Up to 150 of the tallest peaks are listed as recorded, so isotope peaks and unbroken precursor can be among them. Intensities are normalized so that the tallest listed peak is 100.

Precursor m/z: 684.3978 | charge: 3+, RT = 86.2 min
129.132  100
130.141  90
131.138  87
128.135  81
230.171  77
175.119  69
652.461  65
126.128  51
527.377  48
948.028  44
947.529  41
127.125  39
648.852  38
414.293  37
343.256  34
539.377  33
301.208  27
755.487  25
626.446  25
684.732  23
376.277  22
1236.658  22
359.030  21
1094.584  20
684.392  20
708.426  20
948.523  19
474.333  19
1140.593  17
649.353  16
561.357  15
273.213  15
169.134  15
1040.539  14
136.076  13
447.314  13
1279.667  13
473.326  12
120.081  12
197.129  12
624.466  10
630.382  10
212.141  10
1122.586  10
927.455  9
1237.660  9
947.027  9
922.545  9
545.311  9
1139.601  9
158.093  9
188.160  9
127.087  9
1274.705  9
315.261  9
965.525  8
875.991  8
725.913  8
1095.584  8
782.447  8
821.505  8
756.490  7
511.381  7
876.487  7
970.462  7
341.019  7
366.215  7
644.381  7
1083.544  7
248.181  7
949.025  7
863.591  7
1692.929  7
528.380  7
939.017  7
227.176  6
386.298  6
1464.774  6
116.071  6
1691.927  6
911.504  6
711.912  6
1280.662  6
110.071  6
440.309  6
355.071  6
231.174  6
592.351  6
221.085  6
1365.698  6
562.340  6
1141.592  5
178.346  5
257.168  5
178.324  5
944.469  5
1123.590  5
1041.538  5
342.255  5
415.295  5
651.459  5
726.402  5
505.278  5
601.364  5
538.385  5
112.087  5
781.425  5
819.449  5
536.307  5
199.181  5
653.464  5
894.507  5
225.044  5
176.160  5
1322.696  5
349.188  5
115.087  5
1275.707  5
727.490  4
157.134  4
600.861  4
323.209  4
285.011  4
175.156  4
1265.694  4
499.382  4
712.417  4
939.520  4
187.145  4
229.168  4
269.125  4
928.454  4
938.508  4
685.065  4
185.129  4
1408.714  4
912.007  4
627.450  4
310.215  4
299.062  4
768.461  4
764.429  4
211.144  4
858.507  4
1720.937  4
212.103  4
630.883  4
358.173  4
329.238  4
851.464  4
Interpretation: [+229.1629]-ALLVEPVINSYLLAER plus a sodium ion in place of a proton (+21.982 Da), site not determined
Assignment confidence: tentative, 40%
Close rivals: nothing close
Observed mass: 2050.172 Da
Annotated peaks: 129.132 (tag reporter); 130.141 (tag reporter); 131.138 (tag reporter); 128.135 (tag reporter); 230.171 (tag ion); 175.119 (y1); 126.128 (tag reporter); 527.377 (b3); 127.125 (tag reporter); 414.293 (b2); 301.208 (b1); 626.446 (b4); 273.213 (a1); 136.076 (Y immonium); 158.093 (y1-NH3); 1274.705 (y11); 875.991 (y15(2+)); 876.487 (y15(2+) 13C); 528.380 (b3 13C); 386.298 (a2); 231.174 (tag ion 13C); 415.295 (b2 13C); 601.364 (y5); 112.087 (R-NH3 immonium); 819.449 (y14(2+)); 1275.707 (y11 13C); 499.382 (a3); 1408.714 (y12-NH3); 627.450 (b4 13C); 310.215 (internal-PVI); 764.429 (y6); 358.173 (y3-NH3); 851.464 (y7)

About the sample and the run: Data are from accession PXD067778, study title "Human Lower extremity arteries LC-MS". The sample was obtained from Homo sapiens. Sample conditions: material: lower extremity artery. Proteolysis: trypsin. Peptides were fragmented with HCD and the spectra were recorded on TripleTOF 5600.